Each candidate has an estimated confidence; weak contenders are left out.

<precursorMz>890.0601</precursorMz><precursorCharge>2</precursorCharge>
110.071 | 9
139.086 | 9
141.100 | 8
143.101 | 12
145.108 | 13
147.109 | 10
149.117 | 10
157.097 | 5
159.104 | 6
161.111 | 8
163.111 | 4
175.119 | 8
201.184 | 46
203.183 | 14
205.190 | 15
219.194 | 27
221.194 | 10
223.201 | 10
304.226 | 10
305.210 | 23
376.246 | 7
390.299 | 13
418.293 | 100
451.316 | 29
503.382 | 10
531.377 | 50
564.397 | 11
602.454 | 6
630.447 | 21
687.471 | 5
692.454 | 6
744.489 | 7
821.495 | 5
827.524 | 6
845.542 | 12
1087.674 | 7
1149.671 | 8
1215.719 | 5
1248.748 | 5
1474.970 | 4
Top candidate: [iTRAQ8plex]-LLVGGTIEQLK[iTRAQ8plex] (confidence 99%)
Chemical formula: C67[13C]14H143N19[15N]2O22; Calculated monoisotopic mass: 1778.1127 Da; Error: -4.0 ppm; Bond coverage: 10 of 10; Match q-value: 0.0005; Source protein: T-complex protein 1 subunit zeta (PTTT1_LOCUS22562, A0A8J9X6M7); Protein's organism: Phaeodactylum tricornutum; Neutral mass: 1778.106 Da; Order not fixed by the main ion series: none
Peak identities:
451.316,y1
564.397,y2
692.454,y3
821.495,y4
1149.671,y8
1248.748,y9
418.293,b1
531.377,b2
630.447,b3
687.471,b4
744.489,b5
845.542,b6
1087.674,b8
1215.719,b9
827.524,b6-H2O
390.299,a1
503.382,a2
602.454,a3
157.097,internal VG
305.210,tag ion

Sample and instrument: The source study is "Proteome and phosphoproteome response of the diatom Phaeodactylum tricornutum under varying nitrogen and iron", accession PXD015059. The analysed material came from Phaeodactylum tricornutum. Sample conditions: material: cells. Proteins were proteolysed with trypsin. Acquisition instrument: LTQ Orbitrap Velos.